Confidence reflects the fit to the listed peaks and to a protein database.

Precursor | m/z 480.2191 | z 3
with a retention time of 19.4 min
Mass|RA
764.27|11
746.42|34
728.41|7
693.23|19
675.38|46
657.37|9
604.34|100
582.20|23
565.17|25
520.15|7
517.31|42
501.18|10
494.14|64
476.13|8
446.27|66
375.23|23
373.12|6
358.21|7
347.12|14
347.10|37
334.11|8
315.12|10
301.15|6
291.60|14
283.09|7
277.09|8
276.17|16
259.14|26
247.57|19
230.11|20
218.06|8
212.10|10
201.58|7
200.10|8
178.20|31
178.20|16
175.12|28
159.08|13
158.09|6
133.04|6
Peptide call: C[+57.0215]GEM[+15.9949]AQAASAAVTR, 99%
Calculated mass: 1437.6340 Da | Precursor error: +1.0 ppm | Matched intensity: 81% | Cleavages seen: 12 of 13 | From protein: Valine--tRNA ligase (Vars1, Q9Z1Q9) | Position in protein: 681-694 | Protein's organism: Mus musculus | Neutral mass: 1437.635 Da
Assignments: 175.12 -> y1 +R, 276.17 -> y2 +T, 375.23 -> y3 +V, 446.27 -> y4 +A, 517.31 -> y5 +A, 604.34 -> y6 +S, 675.38 -> y7 +A, 746.42 -> y8 +A, 218.06 -> b2 +C[+57.0215]G, 347.10 -> b3 +E, 494.14 -> b4 +M[+15.9949], 565.17 -> b5 +A, 693.23 -> b6 +Q, 764.27 -> b7 +A, 158.09 -> y1-NH3, 259.14 -> y2-NH3, 358.21 -> y3-NH3, 657.37 -> y7-H2O, 728.41 -> y8-H2O, 476.13 -> b4-H2O, 501.18 -> b5-CH4SO, 133.04 -> a1, 159.08 -> internal-AS, 200.10 -> internal-AQ, 212.10 -> internal-AAS-H2O, 230.11 -> internal-AAS, 277.09 -> internal-EM[+15.9949], 301.15 -> internal-AASA, 334.11 -> internal-GEM[+15.9949]

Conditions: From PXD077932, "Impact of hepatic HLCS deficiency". Origin (species): Mus musculus. Sample details: run type: fraction series; material: liver; genotype: Hlcs floxed; time: 24 h fasted; tmt mix: eGFP-injected control and iCre-injected Hlcs liver knockout; fraction: 7. Protein cleavage by trypsin. Peptides were fragmented with HCD and the spectra were recorded on Orbitrap Fusion Lumos.